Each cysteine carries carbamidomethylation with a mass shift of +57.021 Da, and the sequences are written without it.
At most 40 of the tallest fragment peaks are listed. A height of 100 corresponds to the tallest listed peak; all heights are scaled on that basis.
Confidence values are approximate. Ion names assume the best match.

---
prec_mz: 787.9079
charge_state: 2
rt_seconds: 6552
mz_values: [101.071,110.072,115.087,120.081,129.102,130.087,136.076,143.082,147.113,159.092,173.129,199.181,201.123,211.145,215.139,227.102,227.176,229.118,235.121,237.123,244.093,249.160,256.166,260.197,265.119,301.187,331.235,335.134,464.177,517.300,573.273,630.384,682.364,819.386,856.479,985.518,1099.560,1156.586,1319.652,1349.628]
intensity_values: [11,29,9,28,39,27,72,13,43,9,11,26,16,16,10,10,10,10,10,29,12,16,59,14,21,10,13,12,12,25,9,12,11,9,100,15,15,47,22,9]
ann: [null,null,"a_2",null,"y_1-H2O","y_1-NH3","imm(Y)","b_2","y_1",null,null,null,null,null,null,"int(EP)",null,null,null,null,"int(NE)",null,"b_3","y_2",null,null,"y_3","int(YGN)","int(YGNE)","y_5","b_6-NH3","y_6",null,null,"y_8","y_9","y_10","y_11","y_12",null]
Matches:
- AAIYGNEPEIGEALK (very strong)
Chemical formula: C70H111N17O24 | Calculated monoisotopic mass: 1573.7988 Da | Error: +1.6 ppm | Protein match: Aldo-keto reductase family 1 member A1 (AKR1A1, P14550) | Precursor neutral mass: 1573.801 Da | Stretches of unproven order: P8-E9, G11-E12

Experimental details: Species of origin: Homo sapiens. Experimental condition: method: Q Exactive, LC-MS/MS. Fragmentation mode: HCD.